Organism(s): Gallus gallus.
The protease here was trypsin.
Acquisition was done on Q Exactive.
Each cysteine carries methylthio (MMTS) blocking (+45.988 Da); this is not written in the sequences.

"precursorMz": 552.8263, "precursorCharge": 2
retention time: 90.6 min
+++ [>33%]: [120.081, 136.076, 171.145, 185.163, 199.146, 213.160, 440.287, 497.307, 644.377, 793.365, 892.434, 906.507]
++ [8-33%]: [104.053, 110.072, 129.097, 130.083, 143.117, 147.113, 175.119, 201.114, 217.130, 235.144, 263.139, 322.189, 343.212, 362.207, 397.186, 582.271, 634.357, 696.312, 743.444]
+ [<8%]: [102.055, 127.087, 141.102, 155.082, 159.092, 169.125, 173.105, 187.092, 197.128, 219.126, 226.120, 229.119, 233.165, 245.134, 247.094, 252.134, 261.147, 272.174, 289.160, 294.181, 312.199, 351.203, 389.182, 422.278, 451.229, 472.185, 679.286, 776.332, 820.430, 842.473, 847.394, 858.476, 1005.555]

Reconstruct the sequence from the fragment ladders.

The precursor's neutral mass is 1103.638 Da, given m/z 552.8263 and charge 2+.

The y series goes from the C-terminus, and its starting value is water plus a proton (19.018):
y1 147.113: +128.095 = K
y? 440.287: +293.174 = possibly H + R (order not shown)
y? 497.307: +57.020 = G
y? 644.377: +147.070 = F
y? 743.444: +99.067 = V
y? 906.507: +163.063 = Y
Difference between MH+ and the last y ion: 198.14 = tentatively V + V

b ladder (N-terminus first), start = proton (1.007):
b2 199.146: +198.139 = tentatively V + V
b3 362.207: +163.061 = Y

Reading, N- to C-terminus: {198.139}YVFG{293.174}K (unresolved stretches are given as masses).

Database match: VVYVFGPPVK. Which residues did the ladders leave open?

198.139: VV, 198.137 by calculation
293.174: PPV, 293.174 by calculation
Total: 1103.638 Da calculated, 1103.638 Da from the precursor.

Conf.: 99%
Peak identities: 147.11 y1; 440.29 y4; 497.31 y5; 644.38 y6; 743.44 y7; 906.51 y8; 199.15 b2; 362.21 b3; 422.28 y4-H2O; 252.13 internal-GPP; 294.18 internal-PPV; 351.20 internal-GPPV; 120.08 immonium F; 136.08 immonium Y
Probably co-isolated: VIVPNMEFR (2+), giving 175.12 y1; 213.16 b2; 322.19 y2; 451.23 y3; 582.27 y4; 696.31 y5; 793.37 y6; 892.43 y7